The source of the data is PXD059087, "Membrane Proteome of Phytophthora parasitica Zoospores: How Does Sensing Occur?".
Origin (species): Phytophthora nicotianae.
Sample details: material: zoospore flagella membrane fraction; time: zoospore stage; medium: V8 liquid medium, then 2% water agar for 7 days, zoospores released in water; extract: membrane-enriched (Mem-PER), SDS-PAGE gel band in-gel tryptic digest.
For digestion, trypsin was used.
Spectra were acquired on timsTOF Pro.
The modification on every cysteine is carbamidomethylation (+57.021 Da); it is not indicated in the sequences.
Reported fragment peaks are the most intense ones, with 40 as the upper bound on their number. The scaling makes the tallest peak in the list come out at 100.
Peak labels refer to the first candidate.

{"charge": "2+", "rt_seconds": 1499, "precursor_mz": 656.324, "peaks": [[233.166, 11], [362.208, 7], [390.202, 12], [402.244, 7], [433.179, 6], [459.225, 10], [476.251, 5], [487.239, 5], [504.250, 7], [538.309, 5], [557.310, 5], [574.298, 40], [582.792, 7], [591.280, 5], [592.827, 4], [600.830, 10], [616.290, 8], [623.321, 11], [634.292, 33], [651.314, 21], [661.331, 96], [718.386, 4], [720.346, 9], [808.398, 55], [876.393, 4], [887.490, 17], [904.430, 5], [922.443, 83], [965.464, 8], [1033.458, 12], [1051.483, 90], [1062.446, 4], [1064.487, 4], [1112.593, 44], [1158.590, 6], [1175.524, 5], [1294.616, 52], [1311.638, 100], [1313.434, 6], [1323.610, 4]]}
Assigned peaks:
y_3 +QVR 402.244
y_5 +GD 574.298
y_6 +S 661.331
y_7 +F 808.398
y_8 +N 922.443
y_9 +E 1051.483
y_10²⁺ +L 582.792
b_3 +FLE 390.202
b_4 +N 504.250
b_5 +F 651.314
y_8-H2O 904.430
y_9-H2O 1033.458
b_5-NH3 634.292
b_6-H2O 720.346
a_2 233.166
a_3 362.208
a_4 476.251
a_5 623.321
prec 1311.638
Top candidate: FLENFSGDQVR
Reliability: confident
Elemental formula: C58H86N16O19; Calculated mass: 1310.6255 Da; Matched intensity: 74%; Backbone bonds with an ion: 7 of 10; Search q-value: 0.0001; Precursor neutral mass: 1310.633 Da; Order not shown by the fragments: G7-D8, Q9-R11